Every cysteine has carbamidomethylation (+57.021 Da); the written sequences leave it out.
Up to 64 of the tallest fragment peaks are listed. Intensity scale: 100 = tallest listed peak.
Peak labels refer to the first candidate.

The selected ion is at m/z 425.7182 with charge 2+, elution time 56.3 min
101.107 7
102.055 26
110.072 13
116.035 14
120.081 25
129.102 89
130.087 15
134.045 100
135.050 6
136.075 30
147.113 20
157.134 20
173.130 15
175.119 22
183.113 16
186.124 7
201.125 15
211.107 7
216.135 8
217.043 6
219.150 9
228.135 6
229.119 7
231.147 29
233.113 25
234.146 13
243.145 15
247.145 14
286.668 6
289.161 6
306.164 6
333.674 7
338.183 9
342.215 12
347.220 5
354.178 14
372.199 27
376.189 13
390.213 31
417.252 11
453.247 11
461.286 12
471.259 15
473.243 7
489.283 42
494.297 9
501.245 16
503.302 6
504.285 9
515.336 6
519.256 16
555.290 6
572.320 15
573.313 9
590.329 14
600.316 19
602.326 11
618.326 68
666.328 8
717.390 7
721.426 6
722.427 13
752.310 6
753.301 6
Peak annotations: 134.045 = y1+; 233.113 = y2+; 243.145 = b3+; 390.213 = b4+; 489.283 = b5+; 618.326 = b6+; 717.390 = b7+; 116.035 = y1-H2O+; 372.199 = b4-H2O+; 600.316 = b6-H2O+; 461.286 = a5+; 590.329 = a6+; 376.189 = internal FVE; 504.285 = internal KFVE; 101.107 = immonium K; 102.055 = immonium E; 120.081 = immonium F; 135.050 = y1+ isotope
Ranking:
- GGKFVEVD, 95%
Molecular formula: C38H59N9O13; Calculated mass: 849.4232 Da; Matched intensity: 43%; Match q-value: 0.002; Taxon: Saccharomyces cerevisiae; Neutral mass: 849.422 Da

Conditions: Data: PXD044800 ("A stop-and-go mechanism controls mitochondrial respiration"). Organism(s): Saccharomyces cerevisiae. Recorded for this sample: material: mitochondria. Digestion protease: trypsin. The experiment used Orbitrap Exploris 480 as its mass spectrometer.